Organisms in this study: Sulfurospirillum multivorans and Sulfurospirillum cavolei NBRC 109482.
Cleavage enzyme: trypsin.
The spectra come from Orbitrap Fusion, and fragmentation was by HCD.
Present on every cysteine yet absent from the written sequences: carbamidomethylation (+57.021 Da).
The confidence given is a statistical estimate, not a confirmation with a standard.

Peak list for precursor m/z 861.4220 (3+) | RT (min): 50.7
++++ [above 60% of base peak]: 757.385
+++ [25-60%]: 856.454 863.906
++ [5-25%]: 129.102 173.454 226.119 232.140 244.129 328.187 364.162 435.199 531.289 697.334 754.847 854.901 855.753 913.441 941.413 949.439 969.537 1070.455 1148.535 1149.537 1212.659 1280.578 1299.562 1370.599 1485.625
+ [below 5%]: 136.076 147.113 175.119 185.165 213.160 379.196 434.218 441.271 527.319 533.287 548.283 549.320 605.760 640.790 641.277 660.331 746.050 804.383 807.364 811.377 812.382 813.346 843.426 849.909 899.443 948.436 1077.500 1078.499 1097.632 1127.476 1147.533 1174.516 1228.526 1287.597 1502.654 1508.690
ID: GSSDRYFQEGTAADKLVPEGIEGR
Estimated confidence: secure
Modifications: none | Molecular formula: C110H172N32O40 | Precursor mass error: +1.3 ppm | Explained intensity: 68% | Precursor neutral mass: 2581.244 Da | Stretches of unproven order: G1-F7, G20-E22
Peak identities: 136.076: Y immonium; 175.119: y1; 232.140: y2; 244.129: internal-DK; 379.196: y7(2+); 435.199: internal-DRY; 531.289: y5; 549.320: y10(2+); 605.760: b11-H2O(2+); 641.277: b12-H2O(2+); 660.331: y6; 757.385: y7; 807.364: b15(2+); 813.346: b7; 854.901: b16-H2O(2+); 855.753: prec-NH3(3+); 856.454: y8; 863.906: b16(2+); 913.441: b17(2+); 941.413: b8; 969.537: y9; 1070.455: b9; 1097.632: y10; 1127.476: b10; 1212.659: y11; 1228.526: b11; 1299.562: b12; 1370.599: b13; 1485.625: b14
Likely also present: IVDLMAQHYDVVCR/2 at m/z 859.92, with 213.160: b2; 328.187: b3; 434.218: y3; 441.271: b4; 533.287: y4; 811.377: y6; 948.436: y7; 1147.533: y9